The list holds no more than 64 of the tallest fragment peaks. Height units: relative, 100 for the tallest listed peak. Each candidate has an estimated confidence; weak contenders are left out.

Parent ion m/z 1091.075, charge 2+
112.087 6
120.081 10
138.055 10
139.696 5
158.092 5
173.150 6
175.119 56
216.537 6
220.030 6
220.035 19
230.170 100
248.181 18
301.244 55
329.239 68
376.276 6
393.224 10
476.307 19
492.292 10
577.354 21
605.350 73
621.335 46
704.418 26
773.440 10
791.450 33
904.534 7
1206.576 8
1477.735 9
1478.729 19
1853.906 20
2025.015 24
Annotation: Imm-R-NH3 112.09 | Imm-F 120.08 | y1-NH3 158.09 | y1 175.12 | intact tag 230.17 | a1 301.24 | b1 329.24 | y3 393.22 | b2 476.31 | y4 492.29 | a3 577.35 | b3 605.35 | y5 621.34 | b4 704.42 | b5-H2O 773.44 | b5 791.45 | b6 904.53 | y10 1206.58 | y13 1477.74
Proposed sequence: [TMT6plex]-VFEVSLADLQNDEVAFR
Match confidence: near certain
Other possibilities: n/a
PTMs: a TMT 6/10/11-plex tag on the N-terminus; Chemical formula: C95[13C]4H154N23[15N]O31; Monoisotopic mass: 2180.1316 Da; Share of listed intensity explained: 80%; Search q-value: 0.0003; From protein: Small ribosomal subunit protein eS1 (RPS3A, P61247); Stretches of unproven order: D8-D12, A15-F16

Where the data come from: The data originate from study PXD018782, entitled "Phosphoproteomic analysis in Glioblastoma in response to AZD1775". The sample was obtained from Homo sapiens. Protease for the digest: trypsin. Method used for fragmentation: HCD.